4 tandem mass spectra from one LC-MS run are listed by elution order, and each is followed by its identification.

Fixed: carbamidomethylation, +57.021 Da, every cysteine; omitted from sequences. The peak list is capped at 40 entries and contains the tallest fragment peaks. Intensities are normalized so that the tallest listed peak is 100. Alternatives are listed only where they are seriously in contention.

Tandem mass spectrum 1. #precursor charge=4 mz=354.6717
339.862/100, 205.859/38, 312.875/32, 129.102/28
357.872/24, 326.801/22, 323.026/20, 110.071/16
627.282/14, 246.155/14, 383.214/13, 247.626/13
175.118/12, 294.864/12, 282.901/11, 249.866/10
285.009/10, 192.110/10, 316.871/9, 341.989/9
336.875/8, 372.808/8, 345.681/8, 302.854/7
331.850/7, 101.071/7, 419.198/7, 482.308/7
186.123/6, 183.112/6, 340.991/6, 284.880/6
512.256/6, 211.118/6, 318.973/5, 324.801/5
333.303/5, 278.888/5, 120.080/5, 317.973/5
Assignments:
imm(H)	110.07
y5	627.28
y2	246.16
y3	383.21
y4-H2O++	247.63
y1	175.12
y3++	192.11
imm(Q)	101.07
y7-NH3++	419.20
b2	186.12
y4	512.26
Ranking: {"GKQTM[Oxidation]QVDEHAR": "almost certain"}
Modifications: oxidation on M5
Formula: C56H94N20O21S
Bond coverage: 6 of 11
Protein: 3-ketoacyl-CoA thiolase, mitochondrial (Acaa2, Q8BWT1)

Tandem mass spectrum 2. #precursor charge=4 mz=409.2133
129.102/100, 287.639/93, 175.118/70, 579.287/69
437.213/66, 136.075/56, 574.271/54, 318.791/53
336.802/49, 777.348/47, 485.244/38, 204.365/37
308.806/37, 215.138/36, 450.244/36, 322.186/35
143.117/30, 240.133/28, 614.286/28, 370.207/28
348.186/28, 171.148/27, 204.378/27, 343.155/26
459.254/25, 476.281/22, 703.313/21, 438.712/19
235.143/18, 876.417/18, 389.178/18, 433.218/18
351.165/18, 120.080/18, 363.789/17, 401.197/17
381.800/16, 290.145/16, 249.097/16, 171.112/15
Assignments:
y1-H2O	129.10
imm(Y)	136.08
y7	777.35
y5	485.24
y6	614.29
b4-H2O	370.21
y4	348.19
b5	459.25
y8++	438.71
y8	876.42
y7++	389.18
Ranking: {"KSATAQAVVYEHGSGK as its M+1 isotope": "highly likely"}
Modifications: none
Formula: C70H113N21O24
Bond coverage: 6 of 15
Protein: Small ribosomal subunit protein uS9m (Mrps9, Q9D7N3)

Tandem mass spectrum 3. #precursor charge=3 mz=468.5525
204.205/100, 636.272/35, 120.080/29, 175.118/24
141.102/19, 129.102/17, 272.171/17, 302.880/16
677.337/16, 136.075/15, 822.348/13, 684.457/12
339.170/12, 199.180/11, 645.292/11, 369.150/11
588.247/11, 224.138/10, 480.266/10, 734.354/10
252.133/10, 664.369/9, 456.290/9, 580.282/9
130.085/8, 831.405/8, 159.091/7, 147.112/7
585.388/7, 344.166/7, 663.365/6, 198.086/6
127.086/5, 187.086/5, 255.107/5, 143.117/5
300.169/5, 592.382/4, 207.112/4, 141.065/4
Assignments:
imm(F)	120.08
y1	175.12
y6	677.34
y6++	339.17
b5	369.15
y7	734.35
int(PGP)	252.13
y5	580.28
y8	831.41
b3	198.09
b4	255.11
b2	141.07
Ranking: {"[Delta:H(2)C(2)]-GGGGNFGPGPGSNFR": "highly likely"}
Modifications: an acetaldehyde adduct on the N-terminus
Bond coverage: 9 of 14
Protein: Heterogeneous nuclear ribonucleoproteins A2/B1 (Hnrnpa2b1, O88569)

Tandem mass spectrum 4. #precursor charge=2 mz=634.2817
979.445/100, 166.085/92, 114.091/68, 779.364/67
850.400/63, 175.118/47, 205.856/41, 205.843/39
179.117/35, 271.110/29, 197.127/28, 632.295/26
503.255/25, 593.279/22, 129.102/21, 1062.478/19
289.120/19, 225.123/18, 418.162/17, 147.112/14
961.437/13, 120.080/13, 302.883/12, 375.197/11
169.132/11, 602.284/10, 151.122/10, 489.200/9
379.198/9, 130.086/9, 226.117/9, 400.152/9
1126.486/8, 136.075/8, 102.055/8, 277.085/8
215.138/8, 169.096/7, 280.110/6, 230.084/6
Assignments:
y8	979.45
a1	114.09
y6	779.36
y7	850.40
y1	175.12
b2-H2O	271.11
y5	632.30
y4	503.26
y9-CH4SO	1062.48
b2	289.12
b2-CH4SO	225.12
b3	418.16
y8-H2O	961.44
imm(F)	120.08
y3	375.20
precursor-CH4SO++	602.28
b4	489.20
b3-H2O	400.15
y9	1126.49
imm(E)	102.06
int(M[Oxidation]E)	277.09
Ranking: {"[Acetyl]-VM[Oxidation]EAFEQAER": "highly likely"}
Modifications: acetylation on the N-terminus and oxidation on M2
Formula: C53H82N14O20S
Bond coverage: 8 of 9
Protein: 2-oxoisovalerate dehydrogenase subunit alpha, mitochondrial (Bckdha, P50136)

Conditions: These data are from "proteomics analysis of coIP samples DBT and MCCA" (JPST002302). The material is from Mus musculus. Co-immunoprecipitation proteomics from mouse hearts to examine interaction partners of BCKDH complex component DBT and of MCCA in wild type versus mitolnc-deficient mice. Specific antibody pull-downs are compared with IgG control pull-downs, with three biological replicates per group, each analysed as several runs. The sample: genotype: wild type; treatment: anti-DBT antibody pull-down. The sample was digested using trypsin. The measurements used Q Exactive as the mass spectrometer and HCD for fragmentation.